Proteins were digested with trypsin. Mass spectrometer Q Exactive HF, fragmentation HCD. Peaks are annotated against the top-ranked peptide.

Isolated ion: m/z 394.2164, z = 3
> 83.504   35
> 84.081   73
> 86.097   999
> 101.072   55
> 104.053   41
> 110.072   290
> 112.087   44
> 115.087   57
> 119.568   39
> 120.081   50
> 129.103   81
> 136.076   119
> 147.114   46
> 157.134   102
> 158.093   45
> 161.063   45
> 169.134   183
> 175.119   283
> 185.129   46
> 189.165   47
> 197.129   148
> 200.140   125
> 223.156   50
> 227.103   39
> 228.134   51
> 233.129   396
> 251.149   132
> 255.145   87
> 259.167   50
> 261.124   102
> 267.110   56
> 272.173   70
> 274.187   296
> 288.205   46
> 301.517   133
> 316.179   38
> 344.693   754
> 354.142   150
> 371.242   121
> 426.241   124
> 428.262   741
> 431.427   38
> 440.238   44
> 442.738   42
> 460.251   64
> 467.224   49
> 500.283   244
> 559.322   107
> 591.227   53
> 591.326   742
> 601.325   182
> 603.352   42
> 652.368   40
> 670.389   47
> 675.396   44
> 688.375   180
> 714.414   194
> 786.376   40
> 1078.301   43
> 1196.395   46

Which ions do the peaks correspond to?
175.119 y1, 274.187 y2, 500.283 y4, 601.325 y5, 714.414 y6, 426.241 y7^2+, 467.224 b4, 158.093 y1-NH3, 354.142 int(SEH), 86.097 Imm-L/I, 110.072 Imm-H, 112.087 Imm-R-NH3

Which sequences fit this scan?
ISEHLTPEVR (confident)

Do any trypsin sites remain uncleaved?
Zero missed sites.

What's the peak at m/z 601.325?
The peak at m/z 601.325 comes from y5, that is, the last 5 residues (TPEVR), charge 1+.

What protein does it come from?
Argininosuccinate lyase (argH, A0ABY6I2E9), residues 421 to 430.

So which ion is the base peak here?
Peak m/z 86.097 -> Imm-L/I: the immonium ion of leucine or isoleucine.